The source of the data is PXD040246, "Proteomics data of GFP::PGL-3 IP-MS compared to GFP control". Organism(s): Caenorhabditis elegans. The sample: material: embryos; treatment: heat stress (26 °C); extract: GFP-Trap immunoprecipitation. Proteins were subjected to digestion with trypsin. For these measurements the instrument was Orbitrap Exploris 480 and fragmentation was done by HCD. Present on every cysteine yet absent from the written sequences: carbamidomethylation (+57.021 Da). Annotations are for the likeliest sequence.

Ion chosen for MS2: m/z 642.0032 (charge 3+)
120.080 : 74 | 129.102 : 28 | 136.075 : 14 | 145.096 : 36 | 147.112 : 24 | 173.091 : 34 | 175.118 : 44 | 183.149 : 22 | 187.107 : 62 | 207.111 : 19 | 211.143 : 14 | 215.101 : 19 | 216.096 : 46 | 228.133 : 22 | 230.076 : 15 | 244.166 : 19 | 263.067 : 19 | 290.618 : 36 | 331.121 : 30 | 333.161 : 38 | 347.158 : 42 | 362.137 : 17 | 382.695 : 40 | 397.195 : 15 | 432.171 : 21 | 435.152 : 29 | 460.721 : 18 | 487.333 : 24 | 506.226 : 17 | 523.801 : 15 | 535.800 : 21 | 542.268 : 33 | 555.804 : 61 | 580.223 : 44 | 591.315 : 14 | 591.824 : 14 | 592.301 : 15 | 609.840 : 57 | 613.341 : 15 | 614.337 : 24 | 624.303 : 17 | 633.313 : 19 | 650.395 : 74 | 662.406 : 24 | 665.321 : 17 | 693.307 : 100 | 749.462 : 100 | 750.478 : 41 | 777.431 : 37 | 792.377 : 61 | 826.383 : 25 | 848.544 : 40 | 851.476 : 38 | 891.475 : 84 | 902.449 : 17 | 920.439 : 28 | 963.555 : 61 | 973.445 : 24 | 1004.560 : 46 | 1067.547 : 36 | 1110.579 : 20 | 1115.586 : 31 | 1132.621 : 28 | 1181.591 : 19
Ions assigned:
147.112,y1
662.406,y6
777.431,y7
891.475,y8
1004.560,y9
1132.621,y10
580.223,b5
290.618,b5²⁺
693.307,b6
347.158,b6²⁺
792.377,b7
920.439,b8
460.721,b8²⁺
129.102,y1-H2O
1115.586,y10-NH3
Hits: {"PNHACLVQLNDSTTILK": "very strong"}
Modified residues: only the fixed ones; Monoisotopic mass: 1922.9884 Da; Precursor error: -0.3 ppm; Share of listed intensity explained: 30%; Protein's organism: Caenorhabditis elegans; Observed mass: 1922.988 Da; Order taken from the database: P1-C5, S12-L16